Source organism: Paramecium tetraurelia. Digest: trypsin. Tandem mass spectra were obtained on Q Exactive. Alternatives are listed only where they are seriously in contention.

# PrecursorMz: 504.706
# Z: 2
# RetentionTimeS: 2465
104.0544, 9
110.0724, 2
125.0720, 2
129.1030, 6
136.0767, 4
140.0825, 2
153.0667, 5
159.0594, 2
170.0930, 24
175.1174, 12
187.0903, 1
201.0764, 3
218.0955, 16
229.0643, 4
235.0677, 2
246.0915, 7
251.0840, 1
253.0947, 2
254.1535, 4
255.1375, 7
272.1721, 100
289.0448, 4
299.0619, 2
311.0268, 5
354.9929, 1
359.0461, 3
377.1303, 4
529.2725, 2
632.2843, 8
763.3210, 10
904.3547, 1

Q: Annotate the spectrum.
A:
| m/z | ion |
|---|---|
| 175.12 | y1 +R |
| 272.17 | y2 +P |
| 529.27 | y5 +AAD |
| 632.28 | y6 +C |
| 763.32 | y7 +M |
| 246.09 | b2 +NM |
| 377.13 | b3 +M |
| 229.06 | b2-NH3 |
| 218.10 | a2 |
| 104.05 | M immonium |

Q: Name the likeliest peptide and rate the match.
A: NMMCAADPR
Reliability: very high
Not ruled out: none in contention

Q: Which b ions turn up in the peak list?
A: b2 and b3.

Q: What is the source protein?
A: Tubulin beta chain (bPT2, P33188), residues 298 to 306; number of other genes with the same peptide: 1.

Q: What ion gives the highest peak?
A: m/z 272.1721 = y2; the last 2 residues (PR), charge 1+.